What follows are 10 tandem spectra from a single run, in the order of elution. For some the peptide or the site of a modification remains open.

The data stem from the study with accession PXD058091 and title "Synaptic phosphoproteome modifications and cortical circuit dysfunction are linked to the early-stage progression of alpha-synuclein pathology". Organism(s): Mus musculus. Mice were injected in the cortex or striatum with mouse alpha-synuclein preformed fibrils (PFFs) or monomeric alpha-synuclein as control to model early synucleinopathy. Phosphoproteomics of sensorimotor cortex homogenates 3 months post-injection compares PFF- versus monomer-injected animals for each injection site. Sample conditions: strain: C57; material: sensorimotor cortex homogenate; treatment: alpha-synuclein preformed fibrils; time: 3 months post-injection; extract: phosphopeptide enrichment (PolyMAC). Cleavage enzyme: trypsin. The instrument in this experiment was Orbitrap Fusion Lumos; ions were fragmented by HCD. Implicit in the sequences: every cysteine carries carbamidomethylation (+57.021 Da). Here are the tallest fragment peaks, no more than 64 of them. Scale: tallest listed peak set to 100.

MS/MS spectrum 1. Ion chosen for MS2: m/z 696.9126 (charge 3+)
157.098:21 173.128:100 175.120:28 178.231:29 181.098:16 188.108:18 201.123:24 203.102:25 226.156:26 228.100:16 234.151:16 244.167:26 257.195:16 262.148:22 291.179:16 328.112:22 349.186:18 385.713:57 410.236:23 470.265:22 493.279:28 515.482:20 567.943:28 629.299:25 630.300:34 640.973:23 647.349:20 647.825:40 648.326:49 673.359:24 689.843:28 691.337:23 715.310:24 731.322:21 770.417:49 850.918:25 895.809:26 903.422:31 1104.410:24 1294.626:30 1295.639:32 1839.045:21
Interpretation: SLDDS(ph)EEEDDEDSGHSSR, 0.85
Error: +4.0 ppm
Protein match: Polycystin-2 (Pkd2, O35245)
Ions assigned: a2 at 173.13, y1 at 175.12, b2 at 201.12, y2 at 262.15, y3 at 349.19, y6 at 630.30, y16-H3PO4++ at 895.81, y10 at 1104.41

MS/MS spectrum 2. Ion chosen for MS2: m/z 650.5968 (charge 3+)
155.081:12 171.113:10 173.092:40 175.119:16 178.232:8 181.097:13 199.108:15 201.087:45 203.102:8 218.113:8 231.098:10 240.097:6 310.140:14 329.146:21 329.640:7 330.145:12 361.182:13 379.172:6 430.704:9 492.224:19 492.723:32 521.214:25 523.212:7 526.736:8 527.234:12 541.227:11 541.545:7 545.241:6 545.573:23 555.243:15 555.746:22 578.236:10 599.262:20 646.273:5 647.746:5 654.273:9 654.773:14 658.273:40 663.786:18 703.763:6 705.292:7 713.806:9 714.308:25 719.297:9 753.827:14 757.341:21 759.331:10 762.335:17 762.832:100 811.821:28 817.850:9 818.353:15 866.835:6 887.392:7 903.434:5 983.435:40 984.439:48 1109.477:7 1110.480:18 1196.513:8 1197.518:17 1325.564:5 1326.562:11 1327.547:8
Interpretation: AEQPTESGS(ph)PEVHCGER, 0.99
Error: +3.2 ppm
Protein match: Tyrosine-protein kinase receptor TYRO3 (Tyro3, P55144)
Ions assigned: a2 at 173.09, y1 at 175.12, y3++ at 181.10, b2 at 201.09, b3 at 329.15, y5++ at 329.64, y3 at 361.18, y6++ at 379.17, y8++ at 492.22, y4 at 521.21, y9-H3PO4++ at 526.74, y10-H3PO4++ at 555.24, y11++ at 647.75, y5 at 658.27, y12-NH3++ at 703.76, y13-H3PO4++ at 713.81, y6 at 757.34, y14-H3PO4++ at 762.34, y15-NH3++ at 866.84, y8 at 983.44, y8 isotope at 984.44, y10-H3PO4 at 1109.48, y11-H3PO4 at 1196.51, y12-H3PO4 at 1325.56

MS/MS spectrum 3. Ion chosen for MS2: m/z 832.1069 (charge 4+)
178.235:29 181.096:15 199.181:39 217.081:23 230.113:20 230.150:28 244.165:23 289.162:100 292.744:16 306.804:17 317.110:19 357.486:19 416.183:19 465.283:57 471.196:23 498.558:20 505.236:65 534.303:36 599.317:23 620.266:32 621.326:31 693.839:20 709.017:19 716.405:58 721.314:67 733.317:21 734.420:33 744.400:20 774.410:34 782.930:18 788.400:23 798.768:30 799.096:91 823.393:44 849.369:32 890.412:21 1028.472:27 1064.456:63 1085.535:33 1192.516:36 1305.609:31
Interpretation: TKEYVS(ph)NDATQSDDEEKLQSQQTDTDGGR, 0.40; or TKEYVSNDATQS(ph)DDEEKLQSQQTDTDGGR, 0.25; or TKEYVSNDAT(ph)QSDDEEKLQSQQTDTDGGR, 0.25
The doubt is over which residue is modified.
Protein match: WD repeat-containing protein 44 (Wdr44, Q6NVE8)
Ions assigned (best match): b2 at 230.15, y3 at 289.16, y8-H2O++ at 416.18, y5 at 505.24, y6 at 620.27, b5 at 621.33, y7 at 721.31, y8 at 849.37, y10 at 1064.46, y11 at 1192.52, y12 at 1305.61

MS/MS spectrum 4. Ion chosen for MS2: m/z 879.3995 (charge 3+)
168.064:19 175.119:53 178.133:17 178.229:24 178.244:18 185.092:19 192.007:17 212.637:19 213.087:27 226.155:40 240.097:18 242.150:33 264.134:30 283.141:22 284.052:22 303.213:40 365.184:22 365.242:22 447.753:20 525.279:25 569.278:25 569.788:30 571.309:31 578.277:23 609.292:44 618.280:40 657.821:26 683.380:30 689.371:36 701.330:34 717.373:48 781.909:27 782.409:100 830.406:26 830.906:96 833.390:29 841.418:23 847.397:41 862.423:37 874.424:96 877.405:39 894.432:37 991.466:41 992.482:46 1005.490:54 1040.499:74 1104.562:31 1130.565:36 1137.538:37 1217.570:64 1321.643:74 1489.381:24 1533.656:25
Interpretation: RNEAFVCKPDPSPPS(ph)PSEEEKR, 0.90
Error: +1.1 ppm
Protein match: Protein scribble homolog (Scrib, Q80U72)
Ions assigned: y1 at 175.12, y2 at 303.21, y10-H3PO4++ at 569.28, b10++ at 609.29, y10++ at 618.28, b11++ at 657.82, a6 at 689.37, b12++ at 701.33, b6 at 717.37, y7 at 874.42, b7 at 877.41, b8 at 1005.49, y9-H3PO4 at 1040.50, y10-H3PO4 at 1137.54, b10 at 1217.57, y12-H3PO4 at 1321.64

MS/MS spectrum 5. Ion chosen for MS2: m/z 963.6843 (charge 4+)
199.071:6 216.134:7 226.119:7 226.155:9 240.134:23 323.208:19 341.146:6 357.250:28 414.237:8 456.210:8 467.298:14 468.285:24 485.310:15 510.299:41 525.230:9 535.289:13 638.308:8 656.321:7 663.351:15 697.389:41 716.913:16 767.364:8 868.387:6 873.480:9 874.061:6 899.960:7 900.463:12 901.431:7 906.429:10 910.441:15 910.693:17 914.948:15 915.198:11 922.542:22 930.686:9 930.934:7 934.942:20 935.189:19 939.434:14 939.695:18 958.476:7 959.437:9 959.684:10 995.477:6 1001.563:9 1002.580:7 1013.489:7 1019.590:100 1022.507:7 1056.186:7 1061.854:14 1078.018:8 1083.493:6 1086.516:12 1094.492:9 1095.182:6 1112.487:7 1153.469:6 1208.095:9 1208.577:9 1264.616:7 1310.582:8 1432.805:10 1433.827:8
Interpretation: ES(ph)EKSLENETLNKEEDCHS(ph)PTSKPPKPDQPLK, 0.40; or ESEKS(ph)LENETLNKEEDCHS(ph)PTSKPPKPDQPLK, 0.35; or ESEKSLENET(ph)LNKEEDCHS(ph)PTSKPPKPDQPLK, 0.10
The doubt is over which residue is modified.
Protein match: Eukaryotic translation initiation factor 4B (Eif4b, Q8BGD9)
Ions assigned (best match): b2-H3PO4 at 199.07, internal-KS at 216.13, internal-QP at 226.12, internal-KP at 226.16, internal-KPP at 323.21, internal-PDQ at 341.15, y3 at 357.25, internal-PTSK at 414.24, b4-H3PO4 at 456.21, y4-H2O at 467.30, y4-NH3 at 468.29, y4 at 485.31, y9++ at 510.30, internal-PPKPD at 535.29, b6-H3PO4 at 656.32, internal-PPKPDQ at 663.35, y6 at 697.39, y13++ at 716.91, y8 at 922.54, p-NH3++++ at 959.44, p-NH3++++ isotope at 959.68, y9 at 1019.59, y19-H3PO4++ at 1086.52

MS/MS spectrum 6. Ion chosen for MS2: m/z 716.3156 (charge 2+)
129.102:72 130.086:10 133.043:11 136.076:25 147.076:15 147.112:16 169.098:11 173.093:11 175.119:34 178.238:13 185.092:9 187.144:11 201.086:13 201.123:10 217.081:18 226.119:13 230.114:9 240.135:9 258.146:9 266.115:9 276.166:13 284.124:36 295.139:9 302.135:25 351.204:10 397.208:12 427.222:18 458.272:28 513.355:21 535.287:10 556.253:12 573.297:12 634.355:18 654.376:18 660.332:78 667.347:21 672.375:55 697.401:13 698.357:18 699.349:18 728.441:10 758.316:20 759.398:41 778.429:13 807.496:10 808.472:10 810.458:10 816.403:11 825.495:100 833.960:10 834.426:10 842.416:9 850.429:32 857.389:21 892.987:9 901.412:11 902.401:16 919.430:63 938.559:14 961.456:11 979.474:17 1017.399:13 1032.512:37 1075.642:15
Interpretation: EATLCVSDLS(ph)TR, 0.90; or EATLCVSDLST(ph)R, 0.05
The doubt is over which residue is modified.
Error: +3.8 ppm
Protein match: 5-hydroxytryptamine receptor 2A (Htr2a, P35363)
Ions assigned (best match): immonium C(cam) at 133.04, a2 at 173.09, y1 at 175.12, b2 at 201.09, y2 at 276.17, b3-H2O at 284.12, b3 at 302.14, b4-H2O at 397.21, y4-H3PO4 at 458.27, y4 at 556.25, y5-H3PO4 at 573.30, y6-H3PO4 at 660.33, y6 at 758.32, y7-H3PO4 at 759.40, y7 at 857.39, y8-H3PO4 at 919.43, y8 at 1017.40, y9-H3PO4 at 1032.51

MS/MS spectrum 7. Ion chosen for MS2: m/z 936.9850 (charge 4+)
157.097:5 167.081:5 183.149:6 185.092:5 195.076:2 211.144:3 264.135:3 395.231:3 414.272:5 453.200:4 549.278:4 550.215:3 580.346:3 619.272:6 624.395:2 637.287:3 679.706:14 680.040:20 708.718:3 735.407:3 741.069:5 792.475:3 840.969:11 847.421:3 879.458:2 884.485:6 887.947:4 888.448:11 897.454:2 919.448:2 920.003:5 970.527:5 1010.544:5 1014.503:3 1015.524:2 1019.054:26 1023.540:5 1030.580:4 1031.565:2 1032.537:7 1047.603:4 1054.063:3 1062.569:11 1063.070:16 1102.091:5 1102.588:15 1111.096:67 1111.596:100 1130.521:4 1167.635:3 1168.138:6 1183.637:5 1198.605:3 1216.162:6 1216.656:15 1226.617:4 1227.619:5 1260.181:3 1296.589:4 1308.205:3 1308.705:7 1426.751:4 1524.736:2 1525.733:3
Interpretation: IAKTPS(ph)PPEEPSPLPSPTASPNHTLAPASPAPVRPR, 0.85
Error: +1.9 ppm
Ions assigned: internal-PS-CO at 157.10, internal-PS-H2O at 167.08, internal-PL-CO at 183.15, internal-PS at 185.09, internal-PL at 211.14, internal-PSPL at 395.23, b4 at 414.27, internal-PPEE at 453.20, b6-H3PO4 at 580.35, y5 at 624.40, internal-PPEEPS at 637.29, y20+++ at 679.71, y20+++ isotope at 680.04, y21+++ at 708.72, y22+++ at 741.07, y16++ at 840.97, y17++ at 884.49, y18++ at 920.00, y19++ at 970.53, y20-NH3++ at 1010.54, y20++ at 1019.05, y10-NH3 at 1030.58, b10-H3PO4 at 1032.54, y10 at 1047.60, y21-NH3++ at 1054.06, y21++ at 1062.57, y21++ isotope at 1063.07, y22-H2O++ at 1102.09, y22-NH3++ at 1102.59, y22++ at 1111.10, y22++ isotope at 1111.60, b10 at 1130.52, y23++ at 1167.64, y23++ isotope at 1168.14, y24++ at 1216.16, y24++ isotope at 1216.66, b12-H2O at 1296.59, y26++ at 1308.21, y26++ isotope at 1308.71, b14-H3PO4 at 1426.75, b14 at 1524.74, b30++ at 1525.73

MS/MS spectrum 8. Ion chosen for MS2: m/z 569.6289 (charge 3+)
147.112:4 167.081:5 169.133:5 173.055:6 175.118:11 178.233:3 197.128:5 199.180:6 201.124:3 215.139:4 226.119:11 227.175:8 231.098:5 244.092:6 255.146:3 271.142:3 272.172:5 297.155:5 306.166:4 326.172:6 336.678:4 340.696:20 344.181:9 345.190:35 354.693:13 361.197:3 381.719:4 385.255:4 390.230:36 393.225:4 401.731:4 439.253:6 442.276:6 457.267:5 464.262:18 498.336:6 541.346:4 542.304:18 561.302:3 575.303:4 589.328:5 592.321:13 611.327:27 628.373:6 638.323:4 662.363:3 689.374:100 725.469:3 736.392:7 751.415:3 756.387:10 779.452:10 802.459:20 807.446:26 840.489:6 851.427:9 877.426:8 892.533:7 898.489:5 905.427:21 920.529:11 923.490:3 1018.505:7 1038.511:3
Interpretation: RLASNS(ph)PVLPQAFAR, 0.99
Error: -1.0 ppm
Protein match: 26S proteasome non-ATPase regulatory subunit 9 (Psmd9, Q9CR00)
Ions assigned: internal-PV-CO at 169.13, y1 at 175.12, internal-PV at 197.13, internal-PQ at 226.12, internal-PQA at 297.16, b6-H3PO4++ at 306.17, y6-NH3++ at 336.68, y6++ at 345.19, b7-H3PO4++ at 354.69, y3 at 393.23, y7++ at 401.73, y4 at 464.26, b5 at 542.30, y5 at 592.32, b6-H3PO4 at 611.33, y6 at 689.37, y7 at 802.46, b8-H3PO4 at 807.45, a8 at 877.43, b8 at 905.43, b9-H3PO4 at 920.53, b9 at 1018.51

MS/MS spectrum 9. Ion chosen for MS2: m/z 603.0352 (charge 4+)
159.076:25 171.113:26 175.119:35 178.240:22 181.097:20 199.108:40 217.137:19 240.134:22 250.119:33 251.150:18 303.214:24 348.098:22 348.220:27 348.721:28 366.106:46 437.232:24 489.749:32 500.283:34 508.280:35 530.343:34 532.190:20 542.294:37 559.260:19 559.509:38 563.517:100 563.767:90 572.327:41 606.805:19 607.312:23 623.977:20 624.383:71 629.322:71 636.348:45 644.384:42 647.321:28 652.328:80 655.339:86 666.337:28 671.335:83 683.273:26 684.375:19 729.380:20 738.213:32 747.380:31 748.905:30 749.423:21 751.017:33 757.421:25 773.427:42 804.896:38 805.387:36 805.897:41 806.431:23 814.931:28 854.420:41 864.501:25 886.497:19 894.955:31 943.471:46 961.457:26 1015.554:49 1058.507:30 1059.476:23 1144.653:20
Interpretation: SAPTS(ph)PCDQELKELENNIRK, 0.85; or SAPT(ph)SPCDQELKELENNIRK, 0.10
The doubt is over which residue is modified.
Error: +3.1 ppm
Protein match: Protein kinase C epsilon type (Prkce, P16054)
Ions assigned (best match): b2 at 159.08, y2 at 303.21, internal-PTS(ph)-H2O at 348.10, internal-PTS(ph) at 366.11, y8++ at 508.28, y4 at 530.34, y18++++ at 563.52, y18++++ isotope at 563.77, y9++ at 572.33, y15+++ at 629.32, y5 at 644.38, internal-PTS(ph)PCD at 738.21, y12-NH3++ at 748.91, y18+++ at 751.02, y12++ at 757.42, y6 at 773.43, y13++ at 814.93, y14++ at 894.96, y15++ at 943.47, y8 at 1015.55

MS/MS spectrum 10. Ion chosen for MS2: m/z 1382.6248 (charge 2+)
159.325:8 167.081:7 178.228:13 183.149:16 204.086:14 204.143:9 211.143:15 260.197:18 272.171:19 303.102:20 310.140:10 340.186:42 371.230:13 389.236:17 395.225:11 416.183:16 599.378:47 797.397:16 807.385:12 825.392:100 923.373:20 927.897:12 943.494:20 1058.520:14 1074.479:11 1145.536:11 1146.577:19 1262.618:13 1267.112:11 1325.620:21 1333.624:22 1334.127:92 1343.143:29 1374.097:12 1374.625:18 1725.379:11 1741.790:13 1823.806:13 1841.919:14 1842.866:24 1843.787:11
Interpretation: (ac)-MELSPRS(ph)PPEMLESDCPSPLELK, 0.45; or (ac)-MELS(ph)PRSPPEMLESDCPSPLELK, 0.45
The doubt is over which residue is modified.
Protein match: Dual specificity calcium/calmodulin-dependent 3',5'-cyclic nucleotide phosphodiesterase 1B (Pde1b, Q01065)
Ions assigned (best match): internal-PL-CO at 183.15, internal-PL at 211.14, y2 at 260.20, b2 at 303.10, internal-PLE at 340.19, y3-H2O at 371.23, y3 at 389.24, b3 at 416.18, y5 at 599.38, b7-H3PO4 at 825.39, b7 at 923.37, y8 at 943.49, y9 at 1058.52, y18-NH3++ at 1074.48, p-H3PO4++ at 1333.62, p-NH3++ at 1374.10